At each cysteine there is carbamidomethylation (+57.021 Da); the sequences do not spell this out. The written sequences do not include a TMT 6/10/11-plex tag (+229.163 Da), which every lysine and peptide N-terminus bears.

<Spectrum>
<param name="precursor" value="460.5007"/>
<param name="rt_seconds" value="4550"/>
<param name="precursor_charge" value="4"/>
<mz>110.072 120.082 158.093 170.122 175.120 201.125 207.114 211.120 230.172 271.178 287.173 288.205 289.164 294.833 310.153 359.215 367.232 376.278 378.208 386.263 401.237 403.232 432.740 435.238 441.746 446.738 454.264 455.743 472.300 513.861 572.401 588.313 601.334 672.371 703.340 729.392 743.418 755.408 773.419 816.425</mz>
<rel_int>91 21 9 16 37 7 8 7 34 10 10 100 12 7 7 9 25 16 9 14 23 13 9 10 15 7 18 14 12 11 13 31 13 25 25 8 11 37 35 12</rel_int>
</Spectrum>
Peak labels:
ion	m/z
y1 +R	175.120
y2 +L	288.205
y3 +D	403.232
y6 +GGA	588.313
y7 +D	703.340
y8 +L	816.425
b1 +H	367.232
b2 +S	454.264
b3 +F	601.334
b4 +A	672.371
b5 +T	773.419
b6²⁺ +H	455.743
y1-NH3	158.093
y2-NH3	271.178
b5-H2O	755.408
b5-H2O²⁺	378.208
b6-H2O²⁺	446.738
int ATH	310.153
imm H	110.072
imm F	120.082
whole tag	230.172
Rank 1: HSFATHLLDGGADLR
Conf.: 0.99
Elemental formula: C78[13C]4H128N23[15N]O24
Calculated mass: 1837.9638 Da
Mass error: +5.4 ppm
Share of listed intensity explained: 72%
Protein: Tyrosine recombinase XerC (xerC, B8FRH1)
Organism: Desulfitobacterium hafniense
Order not shown by the fragments: G10-A12

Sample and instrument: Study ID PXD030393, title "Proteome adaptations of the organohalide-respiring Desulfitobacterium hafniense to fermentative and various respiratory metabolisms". Species sampled: Desulfitobacterium hafniense DCB-2. Sample details: strain: DCB-2; material: cells; extract: OFF-Gel peptide fraction; fraction: 07. Digested with trypsin. Instrument = Orbitrap Fusion Lumos; fragmentation = HCD.